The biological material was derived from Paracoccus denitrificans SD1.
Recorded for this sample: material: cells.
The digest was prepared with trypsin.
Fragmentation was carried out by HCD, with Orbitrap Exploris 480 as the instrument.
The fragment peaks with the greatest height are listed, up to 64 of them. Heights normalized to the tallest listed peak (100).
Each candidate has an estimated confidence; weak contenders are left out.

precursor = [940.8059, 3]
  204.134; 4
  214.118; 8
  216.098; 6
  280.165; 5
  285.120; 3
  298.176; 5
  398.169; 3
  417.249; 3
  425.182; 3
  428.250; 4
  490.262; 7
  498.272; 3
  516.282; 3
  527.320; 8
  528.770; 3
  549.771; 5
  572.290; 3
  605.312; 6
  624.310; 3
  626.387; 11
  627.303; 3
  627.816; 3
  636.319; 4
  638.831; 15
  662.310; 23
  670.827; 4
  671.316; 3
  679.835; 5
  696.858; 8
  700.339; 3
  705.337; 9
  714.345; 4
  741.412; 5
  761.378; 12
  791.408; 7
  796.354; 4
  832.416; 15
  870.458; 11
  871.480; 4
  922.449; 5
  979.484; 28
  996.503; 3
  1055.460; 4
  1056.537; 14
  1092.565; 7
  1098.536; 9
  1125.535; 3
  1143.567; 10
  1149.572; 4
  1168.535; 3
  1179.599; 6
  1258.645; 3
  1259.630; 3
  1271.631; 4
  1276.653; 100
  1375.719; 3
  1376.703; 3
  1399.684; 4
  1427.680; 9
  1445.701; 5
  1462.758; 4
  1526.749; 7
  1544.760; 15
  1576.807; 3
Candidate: KGEIVVDEWSQSSVPSIFAVGDVTDR, 99%
Mass error: -0.7 ppm
Share of listed intensity explained: 75%
Backbone bonds with an ion: 18 of 25
Precursor neutral mass: 2819.396 Da
Peak labels: int(SQ) (216.098), int(PSI-H2O) (280.165), int(PSI) (298.176), b4 (428.250), y4 (490.262), int(PSIFA) (516.282), b5 (527.320), b9²⁺ (528.770), b10²⁺ (572.290), b6 (626.387), b11²⁺ (636.319), y12²⁺ (638.831), y6 (662.310), b12-H2O²⁺ (670.827), b12-NH3²⁺ (671.316), b12²⁺ (679.835), b13-H2O²⁺ (714.345), b7 (741.412), y7 (761.378), y8 (832.416), b8 (870.458), y9 (979.484), b9 (1056.537), y10 (1092.565), b10 (1143.567), y11 (1179.599), y12-H2O (1258.645), y12-NH3 (1259.630), b11 (1271.631), y12 (1276.653), y13 (1375.719), b13-H2O (1427.680), b13 (1445.701), y14 (1462.758), b14-H2O (1526.749), b14 (1544.760)
Probable second peptide in the scan: FYNAPDTELDFTEQGGLMWGSSAVGK, charge 3, m/z 940.77; its peaks: y2 (204.134), b3 (425.182), y8 (791.408), y9 (922.449), y12 (1149.572)